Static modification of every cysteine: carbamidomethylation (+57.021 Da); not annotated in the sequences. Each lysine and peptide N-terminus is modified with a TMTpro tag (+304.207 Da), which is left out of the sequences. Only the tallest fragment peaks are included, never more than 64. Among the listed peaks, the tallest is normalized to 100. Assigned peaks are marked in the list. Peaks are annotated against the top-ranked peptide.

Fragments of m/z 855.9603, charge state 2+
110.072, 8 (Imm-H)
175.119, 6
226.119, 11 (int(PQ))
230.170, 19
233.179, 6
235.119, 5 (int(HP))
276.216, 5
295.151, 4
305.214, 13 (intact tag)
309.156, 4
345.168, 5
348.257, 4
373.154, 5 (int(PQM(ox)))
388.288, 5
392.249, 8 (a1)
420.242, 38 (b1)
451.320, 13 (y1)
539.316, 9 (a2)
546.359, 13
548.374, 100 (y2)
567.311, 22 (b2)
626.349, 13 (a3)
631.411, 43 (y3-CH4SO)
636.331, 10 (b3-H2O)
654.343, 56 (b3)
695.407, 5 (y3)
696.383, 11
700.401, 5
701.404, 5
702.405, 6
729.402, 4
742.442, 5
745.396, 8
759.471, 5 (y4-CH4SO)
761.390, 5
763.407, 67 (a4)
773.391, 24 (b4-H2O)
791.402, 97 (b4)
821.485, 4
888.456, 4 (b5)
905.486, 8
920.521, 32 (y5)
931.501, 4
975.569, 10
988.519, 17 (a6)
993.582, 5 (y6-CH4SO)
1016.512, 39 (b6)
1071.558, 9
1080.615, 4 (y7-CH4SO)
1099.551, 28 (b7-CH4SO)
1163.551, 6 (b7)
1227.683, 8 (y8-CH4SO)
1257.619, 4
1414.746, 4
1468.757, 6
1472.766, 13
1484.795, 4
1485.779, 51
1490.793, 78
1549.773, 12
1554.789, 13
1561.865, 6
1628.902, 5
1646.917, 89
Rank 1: DFSHPQM(ox)PK
Confidence in the match: 0.99
Modified residues: oxidation on M7; Molecular formula: C64[13C]14H121N15[15N]4O21S; Precursor mass error: +0.2 ppm; Intensity explained: 61%; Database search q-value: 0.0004; Species: Homo sapiens; Precursor neutral mass: 1709.906 Da; Order not fixed by the main ion series: none

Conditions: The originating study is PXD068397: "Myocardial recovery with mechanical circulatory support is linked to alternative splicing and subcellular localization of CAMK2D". Organism of origin: Homo sapiens. Proteins were subjected to digestion with trypsin. Acquisition instrument: Q Exactive HF-X. Note that fragments of known charge are reported as if singly charged.